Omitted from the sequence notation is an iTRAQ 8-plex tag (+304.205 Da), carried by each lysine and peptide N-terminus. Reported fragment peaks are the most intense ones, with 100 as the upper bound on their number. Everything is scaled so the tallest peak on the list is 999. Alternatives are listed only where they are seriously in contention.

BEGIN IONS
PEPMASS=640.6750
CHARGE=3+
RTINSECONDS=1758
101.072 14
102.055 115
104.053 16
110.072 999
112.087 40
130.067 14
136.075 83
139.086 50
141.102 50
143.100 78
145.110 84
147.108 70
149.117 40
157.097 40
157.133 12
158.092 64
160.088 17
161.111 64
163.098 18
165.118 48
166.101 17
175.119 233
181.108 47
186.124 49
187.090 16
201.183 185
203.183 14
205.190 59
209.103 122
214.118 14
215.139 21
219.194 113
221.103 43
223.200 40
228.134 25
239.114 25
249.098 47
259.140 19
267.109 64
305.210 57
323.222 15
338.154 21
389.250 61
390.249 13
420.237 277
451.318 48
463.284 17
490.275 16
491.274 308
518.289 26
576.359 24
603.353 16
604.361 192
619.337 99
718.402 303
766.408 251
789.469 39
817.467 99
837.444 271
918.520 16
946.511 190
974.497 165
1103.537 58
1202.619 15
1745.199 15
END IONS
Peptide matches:
  DAINVEHAFTELTR | 99%
PTMs: only the fixed ones; Formula: C77[13C]7H134N23[15N]O27; Monoisotopic mass: 1919.0055 Da; Precursor mass error: -1.2 ppm; Source protein: RAB39B, member RAS onco family (A0A3Q1F8X1); Protein positions: 156-169; Measured neutral mass: 1919.003 Da; Order taken from the database: L12-T13
Peaks accounted for: 102.055 -> immonium E, 110.072 -> immonium H, 112.087 -> immonium R-NH3, 158.092 -> y1-NH3, 175.119 -> y1, 181.108 -> internal-HA-CO, 186.124 -> y3-H2O^2, 209.103 -> internal-HA, 214.118 -> internal-NV, 215.139 -> internal-LT, 228.134 -> internal-IN, 239.114 -> internal-EH-CO, 249.098 -> internal-EH-H2O, 259.140 -> y2-NH3, 267.109 -> internal-EH, 305.210 -> tag ion, 389.250 -> y3, 420.237 -> b1, 463.284 -> a2, 491.274 -> b2, 518.289 -> y4, 576.359 -> a3, 604.361 -> b3, 619.337 -> y5, 718.402 -> b4, 766.408 -> y6, 789.469 -> a5, 817.467 -> b5, 837.444 -> y7, 918.520 -> a6, 946.511 -> b6, 974.497 -> y8, 1103.537 -> y9, 1202.619 -> y10

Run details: Organism of origin: Acanthochromis polyacanthus. Protease used: trypsin. The experiment used Q Exactive HF as its mass spectrometer.